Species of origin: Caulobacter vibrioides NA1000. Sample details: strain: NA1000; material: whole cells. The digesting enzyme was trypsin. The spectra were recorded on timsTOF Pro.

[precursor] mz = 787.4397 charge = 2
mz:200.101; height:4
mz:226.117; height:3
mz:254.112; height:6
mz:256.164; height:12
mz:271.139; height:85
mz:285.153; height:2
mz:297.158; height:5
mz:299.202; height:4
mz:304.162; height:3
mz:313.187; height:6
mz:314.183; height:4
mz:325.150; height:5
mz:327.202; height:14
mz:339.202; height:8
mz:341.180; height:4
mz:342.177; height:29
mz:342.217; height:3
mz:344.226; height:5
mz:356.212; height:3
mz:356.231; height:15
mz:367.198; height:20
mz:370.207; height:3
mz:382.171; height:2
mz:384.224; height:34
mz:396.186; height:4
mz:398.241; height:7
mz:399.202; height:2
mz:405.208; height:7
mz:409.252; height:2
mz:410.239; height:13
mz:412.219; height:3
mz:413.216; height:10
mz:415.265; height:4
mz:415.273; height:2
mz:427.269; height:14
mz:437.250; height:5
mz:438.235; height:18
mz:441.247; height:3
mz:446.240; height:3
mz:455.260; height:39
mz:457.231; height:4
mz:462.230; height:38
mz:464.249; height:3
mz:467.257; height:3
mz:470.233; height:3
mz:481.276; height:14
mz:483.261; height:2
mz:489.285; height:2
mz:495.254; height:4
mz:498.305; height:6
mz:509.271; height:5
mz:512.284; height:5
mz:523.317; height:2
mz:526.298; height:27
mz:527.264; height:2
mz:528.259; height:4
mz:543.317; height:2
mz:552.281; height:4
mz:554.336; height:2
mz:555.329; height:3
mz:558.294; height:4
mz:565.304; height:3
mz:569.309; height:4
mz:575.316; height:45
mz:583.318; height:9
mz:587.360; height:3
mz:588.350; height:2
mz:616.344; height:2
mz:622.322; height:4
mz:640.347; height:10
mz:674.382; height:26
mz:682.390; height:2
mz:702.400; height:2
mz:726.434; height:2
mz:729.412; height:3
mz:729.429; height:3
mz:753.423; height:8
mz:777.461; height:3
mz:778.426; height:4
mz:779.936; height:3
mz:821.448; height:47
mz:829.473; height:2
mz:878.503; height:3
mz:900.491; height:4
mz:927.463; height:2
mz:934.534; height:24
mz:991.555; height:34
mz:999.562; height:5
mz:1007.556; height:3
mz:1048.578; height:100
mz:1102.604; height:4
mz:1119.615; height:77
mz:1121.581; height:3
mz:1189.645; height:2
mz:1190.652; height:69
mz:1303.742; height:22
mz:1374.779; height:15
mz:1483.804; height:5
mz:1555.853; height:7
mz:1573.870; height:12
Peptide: AQALAAGGLFVLGTER (very strong)
Modifications: none
Chemical formula: C70H116N20O21
Monoisotopic mass: 1572.8624 Da
Explained intensity: 78%
Protein match: Protein translocase subunit SecA (secA, B8H392)
Position in protein: 558-573
Taxon: Caulobacter vibrioides
Neutral mass: 1572.865 Da
Order taken from the database: A1-Q2, E15-R16
Ions assigned: [(304.16, "y2"), (405.21, "y3"), (462.23, "y4"), (575.32, "y5"), (674.38, "y6"), (821.45, "y7"), (934.53, "y8"), (991.56, "y9"), (1048.58, "y10"), (1119.62, "y11"), (1190.65, "y12"), (1303.74, "y13"), (1374.78, "y14"), (200.10, "b2"), (271.14, "b3"), (384.22, "b4"), (455.26, "b5"), (526.30, "b6"), (583.32, "b7"), (640.35, "b8"), (753.42, "b9"), (900.49, "b10"), (999.56, "b11"), (558.29, "y5-NH3"), (254.11, "b3-NH3"), (367.20, "b4-NH3"), (437.25, "b5-H2O"), (438.24, "b5-NH3"), (509.27, "b6-NH3"), (565.30, "b7-H2O"), (622.32, "b8-H2O"), (356.23, "a4"), (427.27, "a5"), (498.31, "a6"), (778.43, "precursor-H2O++"), (1573.87, "precursor"), (256.16, "ALA internal"), (313.19, "QAL internal"), (327.20, "ALAA internal")]